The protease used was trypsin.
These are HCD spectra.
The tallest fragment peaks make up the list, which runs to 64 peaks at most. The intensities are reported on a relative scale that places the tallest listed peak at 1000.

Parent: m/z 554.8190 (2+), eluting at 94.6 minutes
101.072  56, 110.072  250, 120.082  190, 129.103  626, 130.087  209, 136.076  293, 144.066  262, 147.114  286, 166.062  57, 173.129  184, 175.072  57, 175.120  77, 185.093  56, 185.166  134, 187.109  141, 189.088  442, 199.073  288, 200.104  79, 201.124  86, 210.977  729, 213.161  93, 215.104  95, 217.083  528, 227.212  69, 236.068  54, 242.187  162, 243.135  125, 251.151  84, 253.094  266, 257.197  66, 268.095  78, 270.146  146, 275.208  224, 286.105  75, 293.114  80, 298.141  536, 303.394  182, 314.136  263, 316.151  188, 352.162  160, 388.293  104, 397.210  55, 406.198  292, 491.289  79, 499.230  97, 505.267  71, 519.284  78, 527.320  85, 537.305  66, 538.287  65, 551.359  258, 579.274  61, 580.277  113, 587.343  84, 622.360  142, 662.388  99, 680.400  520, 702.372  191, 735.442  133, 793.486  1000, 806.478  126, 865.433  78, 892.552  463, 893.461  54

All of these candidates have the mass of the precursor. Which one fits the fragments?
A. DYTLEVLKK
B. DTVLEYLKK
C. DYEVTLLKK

B (DTVLEYLKK). Matching the b and y ions to the spectrum gives 3 for A, 9 for B and 3 for C.

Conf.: firm
Marked peaks: y1 147.11, y2 275.21, y3 388.29, y4 551.36, y5 680.40, y6 793.49, y7 892.55, b2 217.08, b3 316.15, y1-H2O 129.10, y1-NH3 130.09, y2-H2O 257.20, y5-H2O 662.39, b2-H2O 199.07, b3-H2O 298.14, a2 189.09, TV-CO internal 173.13, VL-CO internal 185.17, TV internal 201.12, VL internal 213.16, LK internal 242.19, LE internal 243.14, EY internal 293.11, LEY internal 406.20, VLEY internal 505.27, LEYL internal 519.28, Y immonium 136.08